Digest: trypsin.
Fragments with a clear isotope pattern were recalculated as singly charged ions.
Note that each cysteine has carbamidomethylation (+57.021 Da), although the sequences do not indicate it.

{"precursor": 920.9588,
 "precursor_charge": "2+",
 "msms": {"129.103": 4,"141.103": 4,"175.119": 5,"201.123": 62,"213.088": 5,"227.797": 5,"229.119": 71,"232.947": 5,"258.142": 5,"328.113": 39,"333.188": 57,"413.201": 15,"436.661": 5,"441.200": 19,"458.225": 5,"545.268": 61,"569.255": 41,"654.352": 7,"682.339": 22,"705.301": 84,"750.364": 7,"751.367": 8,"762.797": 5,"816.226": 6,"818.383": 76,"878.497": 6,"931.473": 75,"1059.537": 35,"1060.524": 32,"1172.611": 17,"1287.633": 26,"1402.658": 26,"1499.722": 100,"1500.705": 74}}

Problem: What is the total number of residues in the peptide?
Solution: Residues: 16.

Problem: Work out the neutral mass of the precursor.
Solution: M = (m/z − 1.00728) × 2 = 1839.903 Da.

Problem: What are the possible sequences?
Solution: DLLPDDLQLLCPDGTR [confident, 99%]

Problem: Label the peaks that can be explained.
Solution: y1 at 175.119, a2 at 201.123, internal PD at 213.088, b2 at 229.119, internal PDD at 328.113, y3 at 333.188, internal LPDD at 441.200, y5 at 545.268, internal PDDLQ at 569.255, internal PDDLQL at 682.339, y6 at 705.301, y13^2 at 750.364, y7 at 818.383, y8 at 931.473, y9 at 1059.537, y10 at 1172.611, y11 at 1287.633, y12 at 1402.658, y13 at 1499.722

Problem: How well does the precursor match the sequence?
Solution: The expected m/z is 920.9591, making the error -0.3 ppm.

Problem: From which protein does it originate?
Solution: Melanotransferrin (LOC118270791, A0A9R0D6T9, Spodoptera frugiperda), residues 717 to 732; it is shared, with other genes numbering 2.